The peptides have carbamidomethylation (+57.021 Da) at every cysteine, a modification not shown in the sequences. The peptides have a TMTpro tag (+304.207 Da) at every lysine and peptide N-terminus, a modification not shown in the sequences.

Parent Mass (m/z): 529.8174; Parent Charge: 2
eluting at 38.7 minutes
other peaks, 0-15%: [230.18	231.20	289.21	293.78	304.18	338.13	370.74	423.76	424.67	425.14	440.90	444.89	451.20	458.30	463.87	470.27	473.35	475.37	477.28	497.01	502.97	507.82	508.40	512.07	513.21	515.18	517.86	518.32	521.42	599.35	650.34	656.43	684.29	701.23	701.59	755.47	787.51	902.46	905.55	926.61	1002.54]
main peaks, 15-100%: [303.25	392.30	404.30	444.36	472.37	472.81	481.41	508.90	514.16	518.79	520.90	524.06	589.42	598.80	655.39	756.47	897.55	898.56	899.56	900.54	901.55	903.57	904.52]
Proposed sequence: VGGAPTPR [highly likely]
Share of listed intensity explained: 12%
Bonds covered: 4 of 7
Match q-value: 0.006
Protein: Homeobox protein DBX2 (DBX2, Q6ZNG2)
Species: Homo sapiens
Precursor neutral mass: 1057.620 Da
Order not shown by the fragments: P5-T6, P7-R8
Fragment assignments: parent-H2O++ at 520.90; b4 at 589.42; y7 at 655.39; b1 at 404.30; b3 at 518.32; b6 at 787.51; y4 at 470.27; y7 M+1 at 656.43

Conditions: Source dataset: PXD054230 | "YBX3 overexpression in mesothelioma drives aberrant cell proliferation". Organism: Homo sapiens. Proteolysis was carried out with trypsin. Instrument used: Orbitrap Fusion Lumos. Fragmentation used: CID. Fragment m/z values are accurate only to about 0.5.